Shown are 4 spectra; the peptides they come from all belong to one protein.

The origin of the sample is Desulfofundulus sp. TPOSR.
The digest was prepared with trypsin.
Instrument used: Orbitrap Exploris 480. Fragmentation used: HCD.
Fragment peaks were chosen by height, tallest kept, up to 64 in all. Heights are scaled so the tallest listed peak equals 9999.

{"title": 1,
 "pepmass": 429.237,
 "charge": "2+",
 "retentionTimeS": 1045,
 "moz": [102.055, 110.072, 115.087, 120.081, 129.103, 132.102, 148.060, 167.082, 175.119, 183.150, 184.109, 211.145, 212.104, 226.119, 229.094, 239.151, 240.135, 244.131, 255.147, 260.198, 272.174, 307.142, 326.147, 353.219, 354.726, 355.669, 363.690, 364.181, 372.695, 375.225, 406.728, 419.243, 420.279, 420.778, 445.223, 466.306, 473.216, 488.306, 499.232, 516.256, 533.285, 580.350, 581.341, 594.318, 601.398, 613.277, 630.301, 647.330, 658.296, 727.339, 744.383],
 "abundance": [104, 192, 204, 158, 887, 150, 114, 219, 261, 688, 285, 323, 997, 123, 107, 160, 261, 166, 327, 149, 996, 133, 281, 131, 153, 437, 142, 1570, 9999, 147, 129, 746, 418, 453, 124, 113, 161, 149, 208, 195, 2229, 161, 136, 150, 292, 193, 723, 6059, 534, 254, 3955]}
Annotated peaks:
| m/z | ion |
|---|---|
| 175.119 | y(1) |
| 272.174 | y(2) |
| 419.243 | y(3) |
| 533.285 | y(4) |
| 647.330 | y(5) |
| 744.383 | y(6) |
| 372.695 | y(6)++ |
| 211.145 | b(2) |
| 255.147 | y(2)-NH3 |
| 516.256 | y(4)-NH3 |
| 630.301 | y(5)-NH3 |
| 364.181 | y(6)-NH3++ |
| 183.150 | a(2) |
| 184.109 | int. PN-CO |
| 212.104 | int. PN |
| 229.094 | int. NN |
| 326.147 | int. PNN |
| 473.216 | int. PNNF |
| 120.081 | imm. F |
Interpretation: LPNNFPR, very high, 99%

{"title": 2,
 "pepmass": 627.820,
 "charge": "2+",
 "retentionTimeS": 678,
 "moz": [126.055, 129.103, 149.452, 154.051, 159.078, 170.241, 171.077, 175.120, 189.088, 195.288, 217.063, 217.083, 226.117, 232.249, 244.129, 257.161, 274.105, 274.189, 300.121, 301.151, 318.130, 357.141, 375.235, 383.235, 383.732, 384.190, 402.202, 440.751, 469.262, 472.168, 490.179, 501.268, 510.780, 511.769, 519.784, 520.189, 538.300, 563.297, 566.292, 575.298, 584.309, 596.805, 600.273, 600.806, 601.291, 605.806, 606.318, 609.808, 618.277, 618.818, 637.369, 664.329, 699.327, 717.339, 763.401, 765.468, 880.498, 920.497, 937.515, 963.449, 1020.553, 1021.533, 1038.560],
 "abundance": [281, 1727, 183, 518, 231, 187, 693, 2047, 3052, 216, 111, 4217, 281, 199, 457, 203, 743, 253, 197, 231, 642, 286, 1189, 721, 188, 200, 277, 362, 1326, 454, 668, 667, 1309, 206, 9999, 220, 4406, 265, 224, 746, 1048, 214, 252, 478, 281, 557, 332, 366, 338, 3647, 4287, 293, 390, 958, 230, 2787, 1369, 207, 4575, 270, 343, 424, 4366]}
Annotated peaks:
| m/z | ion |
|---|---|
| 175.120 | y(1) |
| 274.189 | y(2) |
| 375.235 | y(3) |
| 538.300 | y(4) |
| 637.369 | y(5) |
| 765.468 | y(6) |
| 383.235 | y(6)++ |
| 880.498 | y(7) |
| 440.751 | y(7)++ |
| 937.515 | y(8) |
| 469.262 | y(8)++ |
| 1038.560 | y(9) |
| 519.784 | y(9)++ |
| 584.309 | y(10)++ |
| 217.083 | b(2) |
| 318.130 | b(3) |
| 490.179 | b(5) |
| 618.277 | b(6) |
| 717.339 | b(7) |
| 257.161 | y(2)-NH3 |
| 920.497 | y(8)-NH3 |
| 1020.553 | y(9)-H2O |
| 1021.533 | y(9)-NH3 |
| 510.780 | y(9)-H2O++ |
| 575.298 | y(10)-H2O++ |
| 300.121 | b(3)-H2O |
| 357.141 | b(4)-H2O |
| 472.168 | b(5)-H2O |
| 600.273 | b(6)-H2O |
| 699.327 | b(7)-H2O |
| 963.449 | b(9)-H2O |
| 189.088 | a(2) |
| 618.818 | precursor-H2O++ |
| 159.078 | int. TG |
| 244.129 | int. DK |
| 274.105 | int. TGD |
| 301.151 | int. GDK |
| 402.202 | int. TGDK |
Interpretation: SETGDKVYTVR, very high, 99%

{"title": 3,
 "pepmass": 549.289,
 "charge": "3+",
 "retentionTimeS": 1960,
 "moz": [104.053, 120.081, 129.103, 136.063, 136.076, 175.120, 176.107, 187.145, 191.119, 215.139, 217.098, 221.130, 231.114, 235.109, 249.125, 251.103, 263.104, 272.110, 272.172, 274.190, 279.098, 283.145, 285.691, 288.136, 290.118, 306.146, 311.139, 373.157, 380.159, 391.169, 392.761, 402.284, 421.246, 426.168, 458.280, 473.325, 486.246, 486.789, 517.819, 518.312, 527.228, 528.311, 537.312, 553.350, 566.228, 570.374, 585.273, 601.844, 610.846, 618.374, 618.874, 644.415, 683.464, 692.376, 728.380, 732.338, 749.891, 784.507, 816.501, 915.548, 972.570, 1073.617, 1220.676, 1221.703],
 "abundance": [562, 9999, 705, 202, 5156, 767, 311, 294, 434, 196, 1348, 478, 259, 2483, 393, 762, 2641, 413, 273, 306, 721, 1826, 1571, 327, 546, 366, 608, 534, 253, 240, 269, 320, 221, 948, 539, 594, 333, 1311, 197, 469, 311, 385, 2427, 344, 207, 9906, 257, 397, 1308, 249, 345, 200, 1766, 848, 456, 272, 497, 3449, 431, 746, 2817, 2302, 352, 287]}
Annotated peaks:
| m/z | ion |
|---|---|
| 175.120 | y(1) |
| 274.190 | y(2) |
| 402.284 | y(3) |
| 473.325 | y(4) |
| 570.374 | y(5) |
| 285.691 | y(5)++ |
| 683.464 | y(6) |
| 784.507 | y(7) |
| 392.761 | y(7)++ |
| 915.548 | y(8) |
| 458.280 | y(8)++ |
| 972.570 | y(9) |
| 486.789 | y(9)++ |
| 1073.617 | y(10) |
| 537.312 | y(10)++ |
| 1220.676 | y(11) |
| 610.846 | y(11)++ |
| 692.376 | y(12)++ |
| 749.891 | y(13)++ |
| 263.104 | b(2) |
| 426.168 | b(3) |
| 553.350 | y(5)-NH3 |
| 528.311 | y(10)-H2O++ |
| 601.844 | y(11)-H2O++ |
| 235.109 | a(2) |
| 187.145 | int. TL-CO |
| 215.139 | int. TL |
| 221.130 | int. FT-CO |
| 231.114 | int. FT-H2O |
| 249.125 | int. FT |
| 251.103 | int. DY-CO |
| 272.110 | int. TGM-H2O |
| 279.098 | int. DY |
| 283.145 | int. YF-CO |
| 288.136 | int. FTG-H2O |
| 290.118 | int. TGM |
| 306.146 | int. FTG |
| 311.139 | int. YF |
| 391.169 | int. TGMT |
| 104.053 | imm. M |
| 120.081 | imm. F |
| 136.076 | imm. Y |
Interpretation: FDYFTGMTLPAKVR, very high, 99%

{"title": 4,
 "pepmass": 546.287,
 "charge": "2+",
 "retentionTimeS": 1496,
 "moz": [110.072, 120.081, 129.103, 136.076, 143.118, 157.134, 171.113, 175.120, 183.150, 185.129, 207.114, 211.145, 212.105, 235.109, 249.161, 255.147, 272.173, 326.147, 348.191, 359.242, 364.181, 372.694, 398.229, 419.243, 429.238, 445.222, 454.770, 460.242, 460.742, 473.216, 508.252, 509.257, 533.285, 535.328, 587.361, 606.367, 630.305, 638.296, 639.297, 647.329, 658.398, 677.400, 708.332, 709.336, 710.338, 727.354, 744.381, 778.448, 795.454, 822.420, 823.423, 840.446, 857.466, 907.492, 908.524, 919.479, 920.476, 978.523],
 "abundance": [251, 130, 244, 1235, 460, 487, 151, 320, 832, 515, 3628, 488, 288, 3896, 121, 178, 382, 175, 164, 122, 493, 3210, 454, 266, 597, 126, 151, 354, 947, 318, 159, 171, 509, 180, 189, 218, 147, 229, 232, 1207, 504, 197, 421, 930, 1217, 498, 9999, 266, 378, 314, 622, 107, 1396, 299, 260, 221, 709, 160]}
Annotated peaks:
| m/z | ion |
|---|---|
| 175.120 | y(1) |
| 272.173 | y(2) |
| 419.243 | y(3) |
| 533.285 | y(4) |
| 647.329 | y(5) |
| 744.381 | y(6) |
| 372.694 | y(6)++ |
| 857.466 | y(7) |
| 429.238 | y(7)++ |
| 235.109 | b(2) |
| 348.191 | b(3) |
| 255.147 | y(2)-NH3 |
| 630.305 | y(5)-NH3 |
| 727.354 | y(6)-NH3 |
| 364.181 | y(6)-NH3++ |
| 840.446 | y(7)-NH3 |
| 207.114 | a(2) |
| 183.150 | int. LP-CO |
| 211.145 | int. LP |
| 212.105 | int. PN |
| 326.147 | int. PNN |
| 473.216 | int. PNNF |
| 120.081 | imm. F |
| 136.076 | imm. Y |
Interpretation: AYLPNNFPR, very high, 99%

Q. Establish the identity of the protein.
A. Dissimilatory sulfite reductase beta subunit (SAMN02745219_00873, A0A1M6DA33, Desulfofundulus thermosubterraneus).

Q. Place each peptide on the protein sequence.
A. SETGDKVYTVR (59-69), FDYFTGMTLPAKVR (173-186), AYLPNNFPR (304-312), LPNNFPR (306-312).

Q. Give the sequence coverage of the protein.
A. 9% of the protein: 34 of 395 residues.